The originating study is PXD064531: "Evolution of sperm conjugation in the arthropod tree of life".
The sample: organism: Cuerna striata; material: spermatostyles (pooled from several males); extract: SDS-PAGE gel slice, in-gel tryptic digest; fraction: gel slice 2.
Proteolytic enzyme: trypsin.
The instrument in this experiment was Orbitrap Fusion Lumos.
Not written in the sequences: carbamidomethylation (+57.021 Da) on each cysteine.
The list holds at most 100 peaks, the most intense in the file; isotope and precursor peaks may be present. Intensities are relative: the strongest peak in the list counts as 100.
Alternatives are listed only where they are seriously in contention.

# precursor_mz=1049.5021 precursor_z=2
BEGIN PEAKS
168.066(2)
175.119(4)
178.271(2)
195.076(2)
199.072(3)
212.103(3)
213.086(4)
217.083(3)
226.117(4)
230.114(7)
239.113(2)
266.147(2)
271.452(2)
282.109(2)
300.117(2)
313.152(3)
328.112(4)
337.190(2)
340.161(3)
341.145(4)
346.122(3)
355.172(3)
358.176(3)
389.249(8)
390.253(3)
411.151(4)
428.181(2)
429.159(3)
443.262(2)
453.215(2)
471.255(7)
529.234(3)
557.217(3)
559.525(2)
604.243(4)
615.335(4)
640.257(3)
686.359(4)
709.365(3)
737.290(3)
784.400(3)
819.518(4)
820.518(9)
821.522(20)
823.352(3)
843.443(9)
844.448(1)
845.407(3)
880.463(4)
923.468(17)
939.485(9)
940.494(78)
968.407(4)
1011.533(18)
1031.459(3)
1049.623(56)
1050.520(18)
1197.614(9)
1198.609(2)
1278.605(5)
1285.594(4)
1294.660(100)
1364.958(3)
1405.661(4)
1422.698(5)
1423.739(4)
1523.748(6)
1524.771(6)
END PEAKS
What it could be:
- ESETQTQPWAPPYITHGR	99%
Chemical formula: C93H136N26O30
Error: -0.9 ppm
Cleavages seen: 9 of 17
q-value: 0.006
Source protein: Cilia- and flagella-associated protein 91 (g.29663, A0A1B6FAT7)
Position in protein: 22-39
Neutral mass: 2096.990 Da
Residues whose order the peaks leave open: E1-S2, T4-Q5, T6-Q7, P12-G17
Ion assignments: 1294.660 y11; 940.494 y8; 1011.533 y9; 923.468 y8-NH3; 1197.614 y10; 843.443 y7; 471.255 int(PPYI); 230.114 int(TQ); 1523.748 y13; 175.119 y1; 328.112 b3-H2O; 226.117 int(QP); 429.159 b4-H2O; 358.176 int(PPY); 212.103 int(TQ-H2O); 709.365 int(PPYITH); 355.172 int(PWA); 557.217 b5-H2O; 346.122 b3; 217.083 b2; 199.072 b2-H2O; 453.215 y4-NH3; 239.113 int(TH); 1198.609 y10+i; 266.147 int(APP); 844.448 y7+i